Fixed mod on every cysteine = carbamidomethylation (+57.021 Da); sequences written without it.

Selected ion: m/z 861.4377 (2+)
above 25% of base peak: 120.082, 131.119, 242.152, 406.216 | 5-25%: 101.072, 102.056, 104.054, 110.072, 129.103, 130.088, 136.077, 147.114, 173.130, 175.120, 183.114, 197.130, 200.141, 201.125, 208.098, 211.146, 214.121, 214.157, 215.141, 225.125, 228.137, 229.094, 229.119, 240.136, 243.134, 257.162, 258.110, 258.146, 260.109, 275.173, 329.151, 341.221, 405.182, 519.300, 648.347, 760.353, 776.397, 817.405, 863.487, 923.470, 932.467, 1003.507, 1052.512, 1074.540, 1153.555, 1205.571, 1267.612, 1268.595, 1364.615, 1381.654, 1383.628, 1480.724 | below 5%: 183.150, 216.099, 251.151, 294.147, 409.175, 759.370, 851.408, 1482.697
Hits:
1) LQVNNTEFQEIMQK (near certain)
PTMs: none
Chemical formula: C74H120N20O25S
Theoretical neutral mass: 1720.8454 Da
Error: +9.0 ppm
Species: Candida albicans
Residues whose order the peaks leave open: L1-Q2
Identified fragments: y1 +K 147.114 | y2 +Q 275.173 | y3 +M 406.216 | y4 +I 519.300 | y5 +E 648.347 | y6 +Q 776.397 | y7 +F 923.470 | y8 +E 1052.512 | y9 +T 1153.555 | y10 +N 1267.612 | y11 +N 1381.654 | y12 +V 1480.724 | b2 +LQ 242.152 | b3 +V 341.221 | b9 1074.540 | y1-18 129.103 | y1-17 130.088 | y2-18 257.162 | y2-17 258.146 | y6-17 759.370 | y11-17 1364.615 | b2-17 225.125 | a2 214.157 | QV-28 internal 200.141 | VN internal 214.121 | EI-28 internal 215.141 | NT internal 216.099 | QV internal 228.137 | NN internal 229.094 | EI internal 243.134 | QE internal 258.110 | MQ internal 260.109 | EFQ internal 405.182 | Imm-Q 101.072 | Imm-E 102.056 | Imm-M 104.054 | Imm-F 120.082

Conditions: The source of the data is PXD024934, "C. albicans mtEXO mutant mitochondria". The sample comes from Candida albicans. Conditions of this sample: material: isolated mitochondria; extract: FASP trypsin digest. Protein cleavage by trypsin. Fragmentation by HCD; spectra measured on LTQ Orbitrap Elite.